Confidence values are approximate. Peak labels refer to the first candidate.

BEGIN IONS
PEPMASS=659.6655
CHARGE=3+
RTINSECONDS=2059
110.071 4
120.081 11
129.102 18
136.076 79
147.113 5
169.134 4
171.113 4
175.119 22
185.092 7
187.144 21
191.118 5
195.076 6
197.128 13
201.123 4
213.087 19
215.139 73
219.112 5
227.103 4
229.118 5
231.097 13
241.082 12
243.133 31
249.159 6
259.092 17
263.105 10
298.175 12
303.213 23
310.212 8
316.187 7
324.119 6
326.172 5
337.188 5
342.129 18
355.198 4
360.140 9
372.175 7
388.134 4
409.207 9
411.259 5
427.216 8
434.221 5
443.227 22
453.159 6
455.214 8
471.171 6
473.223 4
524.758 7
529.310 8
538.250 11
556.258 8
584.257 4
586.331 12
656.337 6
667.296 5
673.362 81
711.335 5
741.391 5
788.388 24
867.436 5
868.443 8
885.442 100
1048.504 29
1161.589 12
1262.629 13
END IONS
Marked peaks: 175.119 = y1+; 303.213 = y2+; 529.310 = y4+; 586.331 = y5+; 673.362 = y6+; 337.188 = y6++; 788.388 = y7+; 885.442 = y8+; 443.227 = y8++; 1048.504 = y9+; 524.758 = y9++; 1161.589 = y10+; 1262.629 = y11+; 243.133 = b2+; 372.175 = b3+; 656.337 = y6-NH3+; 867.436 = y8-H2O+; 434.221 = y8-H2O++; 584.257 = b5-H2O+; 215.139 = a2+; 185.092 = PD-CO internal; 213.087 = PD internal; 227.103 = PE internal; 231.097 = ET internal; 241.082 = EE-H2O internal; 259.092 = EE internal; 298.175 = TLT-H2O internal; 316.187 = TLT internal; 342.129 = EET-H2O internal; 355.198 = PEK internal; 360.140 = EET internal; 388.134 = EEE internal; 473.223 = EETL internal; 136.076 = imm Y
Potential peptides:
- LEEETLTLYPDSGPEKR (confidence 99%)
Precursor mass error: +0.4 ppm | Bonds covered: 12 of 16 | Measured neutral mass: 1975.975 Da | Residues the ladder does not order: L1-E2, E4-L6, P14-E15

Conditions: The fragmentation method was HCD. No biological sample was used; the peptides were synthesised.